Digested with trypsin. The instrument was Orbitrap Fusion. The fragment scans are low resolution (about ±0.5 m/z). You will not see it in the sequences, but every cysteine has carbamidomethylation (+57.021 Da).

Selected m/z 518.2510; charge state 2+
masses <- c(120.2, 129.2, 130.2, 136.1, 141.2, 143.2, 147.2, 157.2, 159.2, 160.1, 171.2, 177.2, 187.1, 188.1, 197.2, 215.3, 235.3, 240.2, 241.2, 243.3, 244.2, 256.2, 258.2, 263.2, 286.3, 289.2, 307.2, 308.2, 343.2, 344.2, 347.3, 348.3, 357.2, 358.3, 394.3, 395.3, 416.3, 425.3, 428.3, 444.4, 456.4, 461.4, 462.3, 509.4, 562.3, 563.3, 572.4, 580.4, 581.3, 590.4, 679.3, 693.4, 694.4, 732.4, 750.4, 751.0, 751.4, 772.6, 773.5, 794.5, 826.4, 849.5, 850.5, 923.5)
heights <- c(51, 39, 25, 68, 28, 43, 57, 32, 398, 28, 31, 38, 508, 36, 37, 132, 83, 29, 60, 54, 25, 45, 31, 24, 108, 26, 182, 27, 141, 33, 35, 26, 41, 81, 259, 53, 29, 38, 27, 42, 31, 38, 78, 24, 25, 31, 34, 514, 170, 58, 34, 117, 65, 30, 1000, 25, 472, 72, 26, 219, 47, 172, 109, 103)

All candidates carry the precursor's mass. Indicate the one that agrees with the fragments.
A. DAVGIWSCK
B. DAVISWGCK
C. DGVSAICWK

Option A, DAVGIWSCK. How many b and y ions match? 13 for A, 7 for B and 1 for C.

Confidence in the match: 99%
Peaks accounted for: 147.2 -> y1, 307.2 -> y2, 394.3 -> y3, 580.4 -> y4, 693.4 -> y5, 347.3 -> y5++, 750.4 -> y6, 849.5 -> y7, 425.3 -> y7++, 187.1 -> b2, 286.3 -> b3, 343.2 -> b4, 456.4 -> b5, 129.2 -> y1-H2O, 289.2 -> y2-H2O, 562.3 -> y4-H2O, 563.3 -> y4-NH3, 732.4 -> y6-H2O, 258.2 -> a3, 509.4 -> p-H2O++, 395.3 -> y3 13C, 581.3 -> y4 13C, 694.4 -> y5 13C, 850.5 -> y7 13C